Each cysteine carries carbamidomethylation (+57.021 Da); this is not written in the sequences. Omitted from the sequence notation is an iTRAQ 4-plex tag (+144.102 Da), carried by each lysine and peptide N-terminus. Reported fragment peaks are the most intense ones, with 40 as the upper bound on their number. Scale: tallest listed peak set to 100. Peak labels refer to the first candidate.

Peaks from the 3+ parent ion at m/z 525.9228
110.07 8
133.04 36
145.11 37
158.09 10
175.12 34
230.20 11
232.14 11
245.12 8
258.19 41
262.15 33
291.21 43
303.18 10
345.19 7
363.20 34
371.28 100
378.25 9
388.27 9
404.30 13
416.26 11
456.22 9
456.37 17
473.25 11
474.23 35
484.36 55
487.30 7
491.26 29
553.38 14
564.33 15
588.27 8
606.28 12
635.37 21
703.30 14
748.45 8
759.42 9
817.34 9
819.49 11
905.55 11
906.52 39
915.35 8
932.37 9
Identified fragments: none
Sequences that fit: no reliable match
Observed mass: 1574.747 Da

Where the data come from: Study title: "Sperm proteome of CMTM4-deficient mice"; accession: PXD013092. The sample originates from Mus musculus. Conditions of this sample: material: sperm; itraq mix: Cmtm4 knockout and wild type. Digest: trypsin. Instrument of acquisition: Q Exactive.